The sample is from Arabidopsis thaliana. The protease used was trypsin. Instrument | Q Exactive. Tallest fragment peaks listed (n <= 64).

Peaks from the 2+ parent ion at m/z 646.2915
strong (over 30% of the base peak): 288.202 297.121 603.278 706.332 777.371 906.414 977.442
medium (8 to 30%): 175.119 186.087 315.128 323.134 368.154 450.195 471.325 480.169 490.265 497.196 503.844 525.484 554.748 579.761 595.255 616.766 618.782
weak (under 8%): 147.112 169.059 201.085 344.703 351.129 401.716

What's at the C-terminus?
Arginine, symbol R.

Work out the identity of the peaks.
175.119: y1 | 288.202: y2 | 490.265: y4 | 706.332: y6 | 777.371: y7 | 906.414: y8 | 977.442: y9 | 315.128: b3 | 169.059: b2-H2O | 297.121: b3-H2O | 368.154: b4-H2O | 497.196: b5-H2O | 186.087: GQ internal | 201.085: AE internal

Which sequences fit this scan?
EGQAEASESDIR, almost certain